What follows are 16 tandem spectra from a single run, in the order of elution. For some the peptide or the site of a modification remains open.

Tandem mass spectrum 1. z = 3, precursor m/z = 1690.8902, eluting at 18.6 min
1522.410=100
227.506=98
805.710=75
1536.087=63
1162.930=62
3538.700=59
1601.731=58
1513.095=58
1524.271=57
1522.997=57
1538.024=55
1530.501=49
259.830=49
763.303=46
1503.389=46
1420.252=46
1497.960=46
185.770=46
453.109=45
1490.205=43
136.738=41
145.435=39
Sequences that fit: none found

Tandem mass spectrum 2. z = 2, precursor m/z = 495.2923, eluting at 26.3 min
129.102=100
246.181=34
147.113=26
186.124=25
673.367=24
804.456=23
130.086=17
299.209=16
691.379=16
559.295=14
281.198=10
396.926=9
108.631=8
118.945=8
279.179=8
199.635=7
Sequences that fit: {"KGIVSNFPK": "85%", "something unlisted": "15%"}
Molecular formula: C46H76N12O12
Share of listed intensity explained: 74%
Labelled peaks:
129.102=100 "y1-H2O"
246.181=34 "?"
147.113=26 "y1"
186.124=25 "b2"
673.367=24 "y6-H2O"
804.456=23 "y7"
130.086=17 "y1-NH3"
299.209=16 "b3"
691.379=16 "y6"
559.295=14 "?"
281.198=10 "b3-H2O"
396.926=9 "?"
108.631=8 "?"
118.945=8 "?"
279.179=8 "?"
199.635=7 "?"

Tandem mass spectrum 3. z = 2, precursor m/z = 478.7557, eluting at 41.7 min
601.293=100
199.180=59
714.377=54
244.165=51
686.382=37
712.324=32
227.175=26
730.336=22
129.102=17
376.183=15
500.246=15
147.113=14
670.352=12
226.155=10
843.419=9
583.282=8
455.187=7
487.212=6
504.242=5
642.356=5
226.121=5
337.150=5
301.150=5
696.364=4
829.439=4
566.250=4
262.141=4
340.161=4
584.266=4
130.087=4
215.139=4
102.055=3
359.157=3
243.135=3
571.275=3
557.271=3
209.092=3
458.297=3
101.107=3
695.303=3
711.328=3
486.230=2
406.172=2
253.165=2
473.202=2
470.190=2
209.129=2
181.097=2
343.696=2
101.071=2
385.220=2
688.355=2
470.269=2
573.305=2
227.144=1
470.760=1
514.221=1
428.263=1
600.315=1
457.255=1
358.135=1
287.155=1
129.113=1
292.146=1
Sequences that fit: {"LLEPQNDK": "99%"}
Molecular formula: C41H69N11O15
Share of listed intensity explained: 60%
Labelled peaks:
601.293=100 "y5"
199.180=59 "a2"
714.377=54 "?"
244.165=51 "?"
686.382=37 "?"
712.324=32 "y6-H2O"
227.175=26 "b2"
730.336=22 "y6"
129.102=17 "y1-H2O"
376.183=15 "y3"
500.246=15 "?"
147.113=14 "y1"
670.352=12 "?"
226.155=10 "?"
843.419=9 "y7"
583.282=8 "y5-H2O"
455.187=7 "internal PQND"
487.212=6 "y4-NH3"
504.242=5 "y4"
642.356=5 "?"
226.121=5 "internal PQ"
337.150=5 "?"
301.150=5 "y5++"
696.364=4 "?"
829.439=4 "?"
566.250=4 "?"
262.141=4 "y2"
340.161=4 "internal PQN"
584.266=4 "y5-NH3"
130.087=4 "y1-NH3"
215.139=4 "internal LE-CO"
102.055=3 "imm E"
359.157=3 "y3-NH3"
243.135=3 "internal LE"
571.275=3 "?"
557.271=3 "?"
209.092=3 "?"
458.297=3 "?"
101.107=3 "imm K"
695.303=3 "?"
711.328=3 "?"
486.230=2 "y4-H2O"
406.172=2 "?"
253.165=2 "?"
473.202=2 "?"
470.190=2 "?"
209.129=2 "?"
181.097=2 "?"
343.696=2 "?"
101.071=2 "imm Q"
385.220=2 "?"
688.355=2 "?"
470.269=2 "?"
573.305=2 "?"
227.144=1 "?"
470.760=1 "?"
514.221=1 "?"
428.263=1 "?"
600.315=1 "?"
457.255=1 "?"
358.135=1 "internal QND"
287.155=1 "?"
129.113=1 "?"
292.146=1 "y5-H2O++"
Probable co-eluting peptide: LRDDTLPK/2 at m/z 479.27, with y2 244.165, b3 385.220, y4 458.297, b4 500.246, y6 688.355, b6 714.377

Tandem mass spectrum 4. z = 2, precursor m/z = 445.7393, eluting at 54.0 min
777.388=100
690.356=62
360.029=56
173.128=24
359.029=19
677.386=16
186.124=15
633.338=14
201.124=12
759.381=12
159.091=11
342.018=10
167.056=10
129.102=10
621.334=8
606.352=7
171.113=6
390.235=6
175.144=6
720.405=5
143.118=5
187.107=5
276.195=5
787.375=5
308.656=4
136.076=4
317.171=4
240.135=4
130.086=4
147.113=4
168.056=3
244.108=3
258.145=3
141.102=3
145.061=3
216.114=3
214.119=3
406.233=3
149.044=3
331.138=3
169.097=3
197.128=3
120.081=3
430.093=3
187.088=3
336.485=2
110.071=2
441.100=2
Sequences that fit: {"ISGGERSGK": "65%", "something unlisted": "35%"}
Labelled peaks:
777.388=100 "y8"
690.356=62 "y7"
360.029=56 "?"
173.128=24 "a2"
359.029=19 "?"
677.386=16 "?"
186.124=15 "y2-H2O"
633.338=14 "y6"
201.124=12 "b2"
759.381=12 "y8-H2O"
159.091=11 "?"
342.018=10 "?"
167.056=10 "?"
129.102=10 "y1-H2O"
621.334=8 "?"
606.352=7 "?"
171.113=6 "?"
390.235=6 "?"
175.144=6 "?"
720.405=5 "?"
143.118=5 "?"
187.107=5 "y2-NH3"
276.195=5 "?"
787.375=5 "?"
308.656=4 "y6-NH3++"
136.076=4 "?"
317.171=4 "y6++"
240.135=4 "b3-H2O"
130.086=4 "y1-NH3"
147.113=4 "y1"
168.056=3 "?"
244.108=3 "?"
258.145=3 "b3"
141.102=3 "?"
145.061=3 "internal SG"
216.114=3 "?"
214.119=3 "?"
406.233=3 "?"
149.044=3 "?"
331.138=3 "?"
169.097=3 "?"
197.128=3 "?"
120.081=3 "?"
430.093=3 "?"
187.088=3 "?"
336.485=2 "?"
110.071=2 "?"
441.100=2 "?"

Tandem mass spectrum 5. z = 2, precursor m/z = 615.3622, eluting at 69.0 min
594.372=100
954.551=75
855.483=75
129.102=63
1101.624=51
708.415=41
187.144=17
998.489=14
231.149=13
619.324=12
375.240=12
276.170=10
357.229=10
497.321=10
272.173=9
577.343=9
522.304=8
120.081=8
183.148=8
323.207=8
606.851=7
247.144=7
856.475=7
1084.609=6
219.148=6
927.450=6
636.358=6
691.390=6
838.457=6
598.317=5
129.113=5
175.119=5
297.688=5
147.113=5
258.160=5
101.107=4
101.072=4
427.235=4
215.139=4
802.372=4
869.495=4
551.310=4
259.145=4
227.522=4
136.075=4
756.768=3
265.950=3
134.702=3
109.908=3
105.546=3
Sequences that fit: {"KFVFNPPKPR": "99%"}
Molecular formula: C60H92N16O12
Share of listed intensity explained: 74%
Labelled peaks:
594.372=100 "y5"
954.551=75 "y8"
855.483=75 "y7"
129.102=63 "?"
1101.624=51 "y9"
708.415=41 "y6"
187.144=17 "?"
998.489=14 "?"
231.149=13 "?"
619.324=12 "b5-NH3"
375.240=12 "b3"
276.170=10 "b2"
357.229=10 "b3-H2O"
497.321=10 "y4"
272.173=9 "y2"
577.343=9 "y5-NH3"
522.304=8 "b4"
120.081=8 "imm F"
183.148=8 "?"
323.207=8 "internal PPK"
606.851=7 "precursor-NH3++"
247.144=7 "internal FV"
856.475=7 "?"
1084.609=6 "y9-NH3"
219.148=6 "internal FV-CO"
927.450=6 "?"
636.358=6 "b5"
691.390=6 "y6-NH3"
838.457=6 "y7-NH3"
598.317=5 "?"
129.113=5 "imm R"
175.119=5 "y1"
297.688=5 "y5++"
147.113=5 "?"
258.160=5 "b2-H2O"
101.107=4 "a1"
101.072=4 "?"
427.235=4 "?"
215.139=4 "?"
802.372=4 "?"
869.495=4 "?"
551.310=4 "y9++"
259.145=4 "b2-NH3"
227.522=4 "?"
136.075=4 "?"
756.768=3 "?"
265.950=3 "?"
134.702=3 "?"
109.908=3 "?"
105.546=3 "?"

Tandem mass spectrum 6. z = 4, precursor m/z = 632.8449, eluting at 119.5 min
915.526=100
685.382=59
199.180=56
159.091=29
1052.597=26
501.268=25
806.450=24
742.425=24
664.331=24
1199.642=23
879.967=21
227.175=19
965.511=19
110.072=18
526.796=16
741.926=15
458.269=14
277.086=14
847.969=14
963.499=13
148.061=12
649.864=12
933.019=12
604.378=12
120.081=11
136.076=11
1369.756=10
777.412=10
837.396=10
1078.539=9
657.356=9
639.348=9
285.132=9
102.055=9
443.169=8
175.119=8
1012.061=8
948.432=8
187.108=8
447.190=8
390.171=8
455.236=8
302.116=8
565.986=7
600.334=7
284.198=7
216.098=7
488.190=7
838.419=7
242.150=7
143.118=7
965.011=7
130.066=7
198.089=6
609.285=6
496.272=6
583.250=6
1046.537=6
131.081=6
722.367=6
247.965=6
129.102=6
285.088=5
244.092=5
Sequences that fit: {"LLGSASAGIM(+15.99)EIAVFHPVDTISKR": "99%"}
Molecular formula: C112H186N30O34S
Share of listed intensity explained: 66%
Labelled peaks:
915.526=100 "y8"
685.382=59 "y12++"
199.180=56 "a2"
159.091=29 "?"
1052.597=26 "y9"
501.268=25 "?"
806.450=24 "y14++"
742.425=24 "y13++ isotope"
664.331=24 "?"
1199.642=23 "y10"
879.967=21 "y15++"
227.175=19 "b2"
965.511=19 "?"
110.072=18 "imm H"
526.796=16 "y9++"
741.926=15 "y13++"
458.269=14 "y8++"
277.086=14 "internal M(+15.99)E"
847.969=14 "y15-CH4SO++"
963.499=13 "?"
148.061=12 "?"
649.864=12 "y11++"
933.019=12 "y17-CH4SO++"
604.378=12 "y5"
120.081=11 "imm F"
136.076=11 "?"
1369.756=10 "y12"
777.412=10 "?"
837.396=10 "?"
1078.539=9 "?"
657.356=9 "b8"
639.348=9 "b8-H2O"
285.132=9 "?"
102.055=9 "imm E"
443.169=8 "?"
175.119=8 "y1"
1012.061=8 "?"
948.432=8 "?"
187.108=8 "?"
447.190=8 "internal GIM(+15.99)E"
390.171=8 "internal IM(+15.99)E"
455.236=8 "?"
302.116=8 "?"
565.986=7 "?"
600.334=7 "b7"
284.198=7 "b3"
216.098=7 "internal GSA"
488.190=7 "?"
838.419=7 "?"
242.150=7 "internal AGI"
143.118=7 "?"
965.011=7 "y17++"
130.066=7 "?"
198.089=6 "internal GSA-H2O"
609.285=6 "?"
496.272=6 "?"
583.250=6 "?"
1046.537=6 "?"
131.081=6 "?"
722.367=6 "?"
247.965=6 "?"
129.102=6 "?"
285.088=5 "?"
244.092=5 "?"

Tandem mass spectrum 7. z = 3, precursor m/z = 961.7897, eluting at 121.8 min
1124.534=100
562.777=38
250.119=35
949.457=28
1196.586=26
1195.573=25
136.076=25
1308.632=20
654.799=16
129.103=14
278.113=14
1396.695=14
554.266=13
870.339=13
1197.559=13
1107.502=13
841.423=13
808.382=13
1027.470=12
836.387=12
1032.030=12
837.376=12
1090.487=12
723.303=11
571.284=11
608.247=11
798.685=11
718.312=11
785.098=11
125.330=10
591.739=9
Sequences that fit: {"NYSDKDIIGM(+15.99)ATYSIAPGEAAQYFNK": "90%"}
Molecular formula: C128H191N31O43S
Share of listed intensity explained: 73%
Labelled peaks:
1124.534=100 "y10"
562.777=38 "y10++"
250.119=35 "a2"
949.457=28 "b8"
1196.586=26 "y11 isotope"
1195.573=25 "y11"
136.076=25 "imm Y"
1308.632=20 "?"
654.799=16 "b12-NH3++"
129.103=14 "y1-H2O"
278.113=14 "b2"
1396.695=14 "?"
554.266=13 "y4-NH3"
870.339=13 "?"
1197.559=13 "?"
1107.502=13 "y10-NH3"
841.423=13 "y7"
808.382=13 "a7"
1027.470=12 "y9"
836.387=12 "b7"
1032.030=12 "?"
837.376=12 "?"
1090.487=12 "?"
723.303=11 "b6"
571.284=11 "y4"
608.247=11 "?"
798.685=11 "?"
718.312=11 "?"
785.098=11 "?"
125.330=10 "?"
591.739=9 "?"

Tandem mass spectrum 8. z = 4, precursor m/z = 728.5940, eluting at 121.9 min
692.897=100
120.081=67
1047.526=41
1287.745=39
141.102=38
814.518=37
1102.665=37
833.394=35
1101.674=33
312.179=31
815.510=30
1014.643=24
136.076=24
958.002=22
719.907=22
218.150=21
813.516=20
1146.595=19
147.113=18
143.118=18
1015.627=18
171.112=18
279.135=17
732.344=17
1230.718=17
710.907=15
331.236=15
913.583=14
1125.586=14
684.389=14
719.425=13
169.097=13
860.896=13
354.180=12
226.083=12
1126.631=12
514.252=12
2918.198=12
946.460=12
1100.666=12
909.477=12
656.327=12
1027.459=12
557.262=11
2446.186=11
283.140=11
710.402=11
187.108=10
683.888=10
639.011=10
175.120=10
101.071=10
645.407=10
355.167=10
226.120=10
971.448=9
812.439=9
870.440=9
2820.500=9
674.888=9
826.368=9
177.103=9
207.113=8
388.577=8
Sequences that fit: {"VAVEDAAAENGFSFDNQVTITGTFDHR": "90%"}
Molecular formula: C126H187N35O45
Share of listed intensity explained: 25%
Labelled peaks:
692.897=100 "?"
120.081=67 "imm F"
1047.526=41 "y9"
1287.745=39 "?"
141.102=38 "?"
814.518=37 "?"
1102.665=37 "?"
833.394=35 "y7"
1101.674=33 "?"
312.179=31 "y2"
815.510=30 "?"
1014.643=24 "?"
136.076=24 "?"
958.002=22 "?"
719.907=22 "?"
218.150=21 "?"
813.516=20 "?"
1146.595=19 "y10"
147.113=18 "?"
143.118=18 "a2"
1015.627=18 "?"
171.112=18 "b2"
279.135=17 "?"
732.344=17 "y6"
1230.718=17 "?"
710.907=15 "?"
331.236=15 "?"
913.583=14 "?"
1125.586=14 "?"
684.389=14 "?"
719.425=13 "?"
169.097=13 "?"
860.896=13 "y15-NH3++"
354.180=12 "?"
226.083=12 "?"
1126.631=12 "?"
514.252=12 "b5"
2918.198=12 "?"
946.460=12 "?"
1100.666=12 "?"
909.477=12 "?"
656.327=12 "b7"
1027.459=12 "?"
557.262=11 "?"
2446.186=11 "?"
283.140=11 "?"
710.402=11 "?"
187.108=10 "?"
683.888=10 "?"
639.011=10 "?"
175.120=10 "y1"
101.071=10 "imm Q"
645.407=10 "?"
355.167=10 "?"
226.120=10 "?"
971.448=9 "?"
812.439=9 "?"
870.440=9 "?"
2820.500=9 "?"
674.888=9 "?"
826.368=9 "?"
177.103=9 "?"
207.113=8 "?"
388.577=8 "?"

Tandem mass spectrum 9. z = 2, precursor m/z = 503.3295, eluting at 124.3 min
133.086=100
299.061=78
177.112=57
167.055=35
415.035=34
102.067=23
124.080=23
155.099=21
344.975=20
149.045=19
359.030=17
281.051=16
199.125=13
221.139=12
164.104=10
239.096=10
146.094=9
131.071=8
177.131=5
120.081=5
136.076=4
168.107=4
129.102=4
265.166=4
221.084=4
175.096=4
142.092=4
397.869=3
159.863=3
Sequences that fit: unassigned

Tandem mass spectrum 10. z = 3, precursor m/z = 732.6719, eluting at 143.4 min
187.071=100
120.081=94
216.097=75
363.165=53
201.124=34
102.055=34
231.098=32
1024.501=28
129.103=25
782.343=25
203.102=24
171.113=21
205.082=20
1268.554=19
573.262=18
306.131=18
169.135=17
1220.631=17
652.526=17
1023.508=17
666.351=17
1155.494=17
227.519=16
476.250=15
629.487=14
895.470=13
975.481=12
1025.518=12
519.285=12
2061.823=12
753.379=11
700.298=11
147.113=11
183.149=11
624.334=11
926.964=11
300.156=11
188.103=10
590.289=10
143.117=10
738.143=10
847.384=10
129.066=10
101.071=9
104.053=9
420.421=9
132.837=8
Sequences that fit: {"TNFLNM(+15.99)QIDKYMDLFTEG": "50%", "TNFLNMQIDKYM(+15.99)DLFTEG": "40%"}
The doubt is over which residue is modified.
Labelled peaks, assuming the first:
187.071=100 "y2-H2O"
120.081=94 "imm F"
216.097=75 "b2"
363.165=53 "b3"
201.124=34 "?"
102.055=34 "imm E"
231.098=32 "internal TE"
1024.501=28 "?"
129.103=25 "?"
782.343=25 "?"
203.102=24 "internal TE-CO"
171.113=21 "?"
205.082=20 "y2"
1268.554=19 "?"
573.262=18 "b5-NH3"
306.131=18 "y3"
169.135=17 "?"
1220.631=17 "?"
652.526=17 "?"
1023.508=17 "?"
666.351=17 "?"
1155.494=17 "?"
227.519=16 "?"
476.250=15 "b4"
629.487=14 "?"
895.470=13 "?"
975.481=12 "?"
1025.518=12 "?"
519.285=12 "?"
2061.823=12 "?"
753.379=11 "?"
700.298=11 "?"
147.113=11 "?"
183.149=11 "?"
624.334=11 "?"
926.964=11 "?"
300.156=11 "?"
188.103=10 "a2"
590.289=10 "b5"
143.117=10 "?"
738.143=10 "?"
847.384=10 "b7-H2O"
129.066=10 "?"
101.071=9 "imm Q"
104.053=9 "imm M"
420.421=9 "?"
132.837=8 "?"

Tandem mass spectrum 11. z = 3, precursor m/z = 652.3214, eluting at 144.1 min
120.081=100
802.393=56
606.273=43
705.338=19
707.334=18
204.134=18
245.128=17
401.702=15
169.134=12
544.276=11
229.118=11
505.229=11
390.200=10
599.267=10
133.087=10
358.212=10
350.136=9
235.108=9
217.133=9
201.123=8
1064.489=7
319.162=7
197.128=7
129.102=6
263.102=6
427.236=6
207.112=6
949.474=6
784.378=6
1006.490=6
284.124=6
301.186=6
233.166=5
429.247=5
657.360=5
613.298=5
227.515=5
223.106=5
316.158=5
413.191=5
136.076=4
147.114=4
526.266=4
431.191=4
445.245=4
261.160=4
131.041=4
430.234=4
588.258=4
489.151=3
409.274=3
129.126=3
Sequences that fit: {"IDAPFLSFDFPVTDADGK": "99%"}
Molecular formula: C91H131N19O29
Share of listed intensity explained: 85%
Labelled peaks:
120.081=100 "imm F"
802.393=56 "y8"
606.273=43 "y6"
705.338=19 "y7"
707.334=18 "?"
204.134=18 "y2"
245.128=17 "internal PF"
401.702=15 "y8++"
169.134=12 "internal PV-CO"
544.276=11 "b5"
229.118=11 "b2"
505.229=11 "y5"
390.200=10 "y4"
599.267=10 "internal PVTDAD"
133.087=10 "?"
358.212=10 "internal PFL"
350.136=9 "internal SFD"
235.108=9 "internal SF"
217.133=9 "internal PF-CO"
201.123=8 "a2"
1064.489=7 "y10"
319.162=7 "y3"
197.128=7 "internal PV"
129.102=6 "y1-H2O"
263.102=6 "internal FD"
427.236=6 "?"
207.112=6 "internal SF-CO"
949.474=6 "y9"
784.378=6 "y8-H2O"
1006.490=6 "b9"
284.124=6 "internal DAP"
301.186=6 "?"
233.166=5 "internal FL-CO"
429.247=5 "internal APFL"
657.360=5 "b6"
613.298=5 "?"
227.515=5 "?"
223.106=5 "?"
316.158=5 "?"
413.191=5 "?"
136.076=4 "?"
147.114=4 "y1"
526.266=4 "b5-H2O"
431.191=4 "internal DAPF"
445.245=4 "internal PFLS"
261.160=4 "internal FL"
131.041=4 "?"
430.234=4 "?"
588.258=4 "y6-H2O"
489.151=3 "?"
409.274=3 "?"
129.126=3 "?"

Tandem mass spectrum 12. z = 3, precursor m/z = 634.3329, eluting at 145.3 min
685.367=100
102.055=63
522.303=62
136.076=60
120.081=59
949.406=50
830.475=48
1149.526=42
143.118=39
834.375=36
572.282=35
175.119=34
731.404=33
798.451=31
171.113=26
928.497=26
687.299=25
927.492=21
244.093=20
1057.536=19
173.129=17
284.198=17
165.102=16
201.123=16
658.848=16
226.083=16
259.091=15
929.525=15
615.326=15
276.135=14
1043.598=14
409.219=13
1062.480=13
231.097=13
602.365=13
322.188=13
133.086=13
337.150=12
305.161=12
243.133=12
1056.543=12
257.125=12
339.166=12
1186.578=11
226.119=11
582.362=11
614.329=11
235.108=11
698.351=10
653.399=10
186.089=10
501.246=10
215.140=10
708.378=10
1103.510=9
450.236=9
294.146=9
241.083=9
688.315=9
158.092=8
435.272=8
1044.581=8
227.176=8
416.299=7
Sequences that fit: {"AVLLANAVSIDFDYFSR": "98%"}
Molecular formula: C88H133N21O26
Share of listed intensity explained: 34%
Labelled peaks:
685.367=100 "?"
102.055=63 "?"
522.303=62 "?"
136.076=60 "imm Y"
120.081=59 "imm F"
949.406=50 "y7"
830.475=48 "?"
1149.526=42 "y9"
143.118=39 "a2"
834.375=36 "y6"
572.282=35 "y4"
175.119=34 "y1"
731.404=33 "?"
798.451=31 "?"
171.113=26 "b2"
928.497=26 "?"
687.299=25 "?"
927.492=21 "?"
244.093=20 "?"
1057.536=19 "?"
173.129=17 "?"
284.198=17 "b3"
165.102=16 "?"
201.123=16 "?"
658.848=16 "?"
226.083=16 "?"
259.091=15 "?"
929.525=15 "?"
615.326=15 "?"
276.135=14 "?"
1043.598=14 "?"
409.219=13 "y3"
1062.480=13 "y8"
231.097=13 "?"
602.365=13 "?"
322.188=13 "?"
133.086=13 "?"
337.150=12 "?"
305.161=12 "?"
243.133=12 "?"
1056.543=12 "?"
257.125=12 "internal ANA"
339.166=12 "?"
1186.578=11 "?"
226.119=11 "?"
582.362=11 "b6"
614.329=11 "?"
235.108=11 "?"
698.351=10 "?"
653.399=10 "b7"
186.089=10 "?"
501.246=10 "?"
215.140=10 "?"
708.378=10 "?"
1103.510=9 "?"
450.236=9 "?"
294.146=9 "?"
241.083=9 "?"
688.315=9 "?"
158.092=8 "y1-NH3"
435.272=8 "?"
1044.581=8 "?"
227.176=8 "?"
416.299=7 "?"
Probable co-eluting peptide: FQGPALTEEEIYSLFR/3 at m/z 633.99, with b2 276.135, y2 322.188, y3 435.272, b5 501.246, y4 522.303, b6 614.329, y5 685.367, y6 798.451, y7 927.492

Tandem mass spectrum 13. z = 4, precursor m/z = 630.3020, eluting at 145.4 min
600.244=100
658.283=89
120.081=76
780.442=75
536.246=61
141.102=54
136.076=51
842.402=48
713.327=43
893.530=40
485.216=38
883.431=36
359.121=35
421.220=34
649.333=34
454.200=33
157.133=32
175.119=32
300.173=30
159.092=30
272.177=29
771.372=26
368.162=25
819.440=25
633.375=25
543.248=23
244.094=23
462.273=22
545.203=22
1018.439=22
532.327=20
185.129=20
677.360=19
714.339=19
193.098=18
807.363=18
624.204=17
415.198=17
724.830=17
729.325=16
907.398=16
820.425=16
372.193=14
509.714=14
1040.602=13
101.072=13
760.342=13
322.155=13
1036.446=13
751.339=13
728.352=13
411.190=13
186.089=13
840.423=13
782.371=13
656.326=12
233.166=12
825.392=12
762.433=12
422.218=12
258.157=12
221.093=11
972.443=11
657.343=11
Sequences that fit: unidentified

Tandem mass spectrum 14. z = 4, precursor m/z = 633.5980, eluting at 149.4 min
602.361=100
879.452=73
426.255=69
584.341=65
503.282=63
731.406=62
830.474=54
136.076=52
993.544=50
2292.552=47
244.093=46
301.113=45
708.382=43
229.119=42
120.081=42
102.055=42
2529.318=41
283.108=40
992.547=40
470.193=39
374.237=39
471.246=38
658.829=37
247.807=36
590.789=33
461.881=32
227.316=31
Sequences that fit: {"LNATLAITAVENGATVLNYVEVQK": "90%"}
Molecular formula: C112H187N29O37
Share of listed intensity explained: 44%
Labelled peaks:
602.361=100 "y5"
879.452=73 "y7"
426.255=69 "?"
584.341=65 "b6"
503.282=63 "y4"
731.406=62 "?"
830.474=54 "?"
136.076=52 "imm Y"
993.544=50 "y8 isotope"
2292.552=47 "?"
244.093=46 "?"
301.113=45 "internal ENG"
708.382=43 "?"
229.119=42 "?"
120.081=42 "?"
102.055=42 "imm E"
2529.318=41 "?"
283.108=40 "?"
992.547=40 "y8"
470.193=39 "?"
374.237=39 "y3"
471.246=38 "?"
658.829=37 "?"
247.807=36 "?"
590.789=33 "?"
461.881=32 "?"
227.316=31 "?"

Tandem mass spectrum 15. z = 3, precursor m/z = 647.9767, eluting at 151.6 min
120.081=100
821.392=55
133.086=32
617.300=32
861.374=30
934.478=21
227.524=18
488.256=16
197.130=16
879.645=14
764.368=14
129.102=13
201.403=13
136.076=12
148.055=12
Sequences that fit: {"(-17.03)-QIEFM(+15.99)NVFLGFEQANR": "90%"}
Molecular formula: C88H128N22O26S
Share of listed intensity explained: 71%
Labelled peaks:
120.081=100 "imm F"
821.392=55 "y7"
133.086=32 "?"
617.300=32 "y5"
861.374=30 "b7"
934.478=21 "y8"
227.524=18 "?"
488.256=16 "y4"
197.130=16 "a2"
879.645=14 "?"
764.368=14 "y6"
129.102=13 "?"
201.403=13 "?"
136.076=12 "?"
148.055=12 "?"

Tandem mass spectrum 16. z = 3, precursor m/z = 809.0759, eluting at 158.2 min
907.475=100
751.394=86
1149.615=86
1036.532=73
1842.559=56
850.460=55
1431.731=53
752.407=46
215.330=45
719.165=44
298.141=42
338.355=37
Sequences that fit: {"NSSITC(+57.02)AC(+57.02)LLGVIEGVGLMFQR": "60%", "something unlisted": "40%"}
Labelled peaks:
907.475=100 "y8"
751.394=86 "y6"
1149.615=86 "y10"
1036.532=73 "y9"
1842.559=56 "?"
850.460=55 "y7"
1431.731=53 "?"
752.407=46 "?"
215.330=45 "?"
719.165=44 "?"
298.141=42 "?"
338.355=37 "?"

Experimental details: This sample is of Saccharomyces cerevisiae origin. Sample conditions: material: mitochondria. Protein cleavage by trypsin. Which instrument? Orbitrap Exploris 480.